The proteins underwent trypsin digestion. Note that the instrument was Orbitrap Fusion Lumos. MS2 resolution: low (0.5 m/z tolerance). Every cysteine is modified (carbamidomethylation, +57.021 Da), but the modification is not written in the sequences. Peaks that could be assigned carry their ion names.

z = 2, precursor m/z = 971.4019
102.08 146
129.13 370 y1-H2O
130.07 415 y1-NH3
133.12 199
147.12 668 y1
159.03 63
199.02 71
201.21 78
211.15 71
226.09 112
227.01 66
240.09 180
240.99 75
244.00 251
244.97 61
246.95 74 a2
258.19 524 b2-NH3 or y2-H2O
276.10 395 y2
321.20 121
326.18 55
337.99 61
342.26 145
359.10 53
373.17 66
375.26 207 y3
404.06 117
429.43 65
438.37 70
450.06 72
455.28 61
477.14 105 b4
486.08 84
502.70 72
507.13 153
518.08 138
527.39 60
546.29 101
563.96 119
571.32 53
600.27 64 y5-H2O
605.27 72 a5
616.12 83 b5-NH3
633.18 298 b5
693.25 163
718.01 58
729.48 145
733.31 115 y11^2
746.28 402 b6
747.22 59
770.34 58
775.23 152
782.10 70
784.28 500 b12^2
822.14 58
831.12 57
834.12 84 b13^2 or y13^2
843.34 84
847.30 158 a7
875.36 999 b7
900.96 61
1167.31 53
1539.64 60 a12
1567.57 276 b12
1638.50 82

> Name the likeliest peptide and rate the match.
[Gln->pyro-Glu]-QYSDRLECCENEVEK
Posterior probability: 99%
Alternatives: none close

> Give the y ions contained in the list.
y1, y2, y3 and y11.

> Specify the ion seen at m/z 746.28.
Ion: b6. m/z: 746.28. Corresponds to the first 6 residues (QYSDRL), charge 1+.

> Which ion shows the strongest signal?
That peak, m/z 875.36, is b7: the first 7 residues (QYSDRLE), charge 1+.